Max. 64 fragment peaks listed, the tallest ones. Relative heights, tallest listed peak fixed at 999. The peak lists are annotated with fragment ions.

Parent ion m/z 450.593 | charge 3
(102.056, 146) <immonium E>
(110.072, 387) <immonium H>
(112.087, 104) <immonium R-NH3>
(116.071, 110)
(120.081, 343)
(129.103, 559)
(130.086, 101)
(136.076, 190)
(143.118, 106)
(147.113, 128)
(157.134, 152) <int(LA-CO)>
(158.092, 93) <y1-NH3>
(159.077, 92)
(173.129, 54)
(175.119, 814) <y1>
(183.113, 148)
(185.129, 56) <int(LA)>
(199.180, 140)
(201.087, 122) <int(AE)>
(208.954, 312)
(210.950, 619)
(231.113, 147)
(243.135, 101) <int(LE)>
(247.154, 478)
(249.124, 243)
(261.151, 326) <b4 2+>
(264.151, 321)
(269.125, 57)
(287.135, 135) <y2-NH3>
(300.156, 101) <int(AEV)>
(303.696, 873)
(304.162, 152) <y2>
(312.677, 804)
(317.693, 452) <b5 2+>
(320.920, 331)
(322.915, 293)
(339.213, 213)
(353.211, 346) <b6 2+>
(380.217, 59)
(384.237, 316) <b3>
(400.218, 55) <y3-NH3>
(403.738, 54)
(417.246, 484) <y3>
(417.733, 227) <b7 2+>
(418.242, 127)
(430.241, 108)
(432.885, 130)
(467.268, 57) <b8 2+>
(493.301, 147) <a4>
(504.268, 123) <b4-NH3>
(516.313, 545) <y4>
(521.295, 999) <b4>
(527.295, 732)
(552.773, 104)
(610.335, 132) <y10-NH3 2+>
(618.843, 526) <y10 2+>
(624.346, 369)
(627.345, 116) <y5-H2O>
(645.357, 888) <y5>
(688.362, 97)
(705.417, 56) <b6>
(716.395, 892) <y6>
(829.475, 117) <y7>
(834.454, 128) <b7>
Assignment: LNRHLAEVLER
Certainty: confident, 99%
Molecular formula: C58H100N20O17
Source protein: E3 ubiquitin-protein ligase BRE1A (RNF20, Q5VTR2)
Position in protein: 288-298
Taxon: Homo sapiens
Precursor neutral mass: 1348.757 Da

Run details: This one is from Homo sapiens. The sample: material: peripheral blood mononuclear cells; treatment: inflammatory stimulation plus dexamethasone; extract: nuclear proteins; method: Q Exactive LC-MS/MS. The digesting enzyme was trypsin. Fragmentation: HCD.